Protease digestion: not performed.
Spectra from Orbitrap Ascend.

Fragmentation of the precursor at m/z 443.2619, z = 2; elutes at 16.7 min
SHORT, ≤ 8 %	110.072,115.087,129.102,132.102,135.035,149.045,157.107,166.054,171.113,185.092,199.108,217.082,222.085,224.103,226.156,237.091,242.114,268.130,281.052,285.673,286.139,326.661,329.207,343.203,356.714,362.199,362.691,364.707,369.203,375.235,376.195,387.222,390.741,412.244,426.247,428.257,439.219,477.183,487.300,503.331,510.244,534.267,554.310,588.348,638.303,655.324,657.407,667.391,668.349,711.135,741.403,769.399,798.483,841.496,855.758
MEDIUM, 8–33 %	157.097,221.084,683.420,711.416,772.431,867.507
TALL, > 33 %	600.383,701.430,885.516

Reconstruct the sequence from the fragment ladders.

Neutral mass 884.509 Da (precursor m/z 443.2619, 2+).

From a start of water plus a proton (19.018), the y ions read from the C-terminal end:
y1 132.102: +113.084 = L/I
y3 375.235: +243.133 = maybe D + K, or R + S; order not shown
y4 503.331: +128.096 = K
y5 600.383: +97.052 = P
y6 701.430: +101.047 = T
y7 798.483: +97.053 = P
Difference between MH+ and the last y ion: 87.03 = S

b-ion ladder, read starting at the N-terminus, from a single proton (1.007):
b2 185.092: +184.085 = maybe P + S; order not shown
b3 286.139: +101.047 = T
b(n) 667.391: +381.252 = a stretch of undetermined residues
Delta mass, final b ion to full peptide (MH+ minus water): 200.11 = maybe L/I + S, or T + V; order not shown

b 667.391 plus y 375.235 differs from the neutral mass plus two protons by 156.10 = R
b 667.391 plus y 132.102 differs from the neutral mass plus two protons by 87.03 = S

It matches SPTPKRSL, which is 884.508 Da by calculation. Caveat: nothing in these steps tells L from I.

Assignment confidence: confident, 99%
Fragment matches:
132.102: y1
375.235: y3
503.331: y4
600.383: y5
701.430: y6
798.483: y7
185.092: b2
286.139: b3
667.391: b6
683.420: y6-H2O
390.741: y7-H2O²⁺
268.130: b3-H2O
369.203: b7-NH3²⁺
157.097: a2
885.516: precursor
171.113: int. PT-CO
199.108: int. PT
226.156: int. PK